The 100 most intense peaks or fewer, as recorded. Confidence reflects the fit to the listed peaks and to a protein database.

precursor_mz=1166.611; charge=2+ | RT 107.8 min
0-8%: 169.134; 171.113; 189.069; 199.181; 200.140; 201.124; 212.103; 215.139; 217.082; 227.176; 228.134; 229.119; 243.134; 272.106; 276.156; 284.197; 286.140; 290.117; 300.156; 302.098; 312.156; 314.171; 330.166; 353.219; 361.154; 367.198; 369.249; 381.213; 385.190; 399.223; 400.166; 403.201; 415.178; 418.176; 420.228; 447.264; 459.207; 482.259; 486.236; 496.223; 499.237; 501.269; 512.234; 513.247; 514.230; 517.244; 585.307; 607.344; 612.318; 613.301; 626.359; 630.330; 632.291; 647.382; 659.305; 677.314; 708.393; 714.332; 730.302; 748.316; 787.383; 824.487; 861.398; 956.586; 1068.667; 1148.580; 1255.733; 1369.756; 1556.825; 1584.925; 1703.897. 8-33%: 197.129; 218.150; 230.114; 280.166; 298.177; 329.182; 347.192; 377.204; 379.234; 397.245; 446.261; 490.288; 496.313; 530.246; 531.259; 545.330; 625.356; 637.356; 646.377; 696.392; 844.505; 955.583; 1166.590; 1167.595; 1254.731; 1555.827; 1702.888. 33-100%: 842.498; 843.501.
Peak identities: 218.15 = y_2, 347.19 = y_3, 446.26 = y_4, 545.33 = y_5, 646.38 = y_6, 842.50 = y_8, 955.58 = y_9, 1068.67 = y_10, 1254.73 = y_12, 1369.76 = y_13, 1555.83 = y_15, 1702.89 = y_16, 171.11 = b_2, 403.20 = b_4, 531.26 = b_5, 630.33 = b_6, 200.14 = y_2-H2O, 201.12 = y_2-NH3, 329.18 = y_3-H2O, 330.17 = y_3-NH3, 824.49 = y_8-H2O, 385.19 = b_4-H2O, 513.25 = b_5-H2O, 514.23 = b_5-NH3, 612.32 = b_6-H2O, 613.30 = b_6-NH3, 169.13 = PV-CO internal, 189.07 = GM internal, 197.13 = PV internal, 199.18 = LI-CO internal, 212.10 = TQ-H2O internal, 215.14 = EL-CO internal, 227.18 = LI internal, 228.13 = QV internal, 229.12 = VE internal, 230.11 = TQ internal, 243.13 = EL internal, 272.11 = GMT-H2O internal, 280.17 = PVT-H2O internal, 290.12 = GMT internal, 298.18 = PVT internal, 300.16 = GEL internal, 302.10 = GEN(+0.98) internal, 361.15 = MTQ internal, 397.25 = PVTV internal, 399.22 = VVEA internal, 418.18 = GMTQ internal, 496.31 = PVTVV internal, 625.36 = PVTVVE internal, 447.26 = y_4 iso1, 626.36 = PVTVVE internal iso1, 647.38 = y_6 iso1, 843.50 = y_8 iso1, 844.51 = y_8 iso2, 956.59 = y_9 iso1, 1255.73 = y_12 iso1, 1556.83 = y_15 iso1, 1703.90 = y_16 iso1
Call: IGMTQVFGEN(+0.98)GELIPVTVVEAK
ID confidence: 99%
Modified residues: deamidation on N10 | Molecular formula: C104H170N24O34S | Calculated monoisotopic mass: 2331.2032 Da | Intensity explained: 68% | Backbone bonds with an ion: 15 of 21 | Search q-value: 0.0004 | Neutral mass: 2331.207 Da

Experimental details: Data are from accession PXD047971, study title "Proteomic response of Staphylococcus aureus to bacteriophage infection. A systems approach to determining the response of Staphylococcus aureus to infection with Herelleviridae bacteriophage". The sample is from Staphylococcus aureus. Sample details: strain: SA191REV (sequence type 239); material: cells; medium: LB. Enzyme used for proteolysis: trypsin. Data acquired on Q Exactive HF.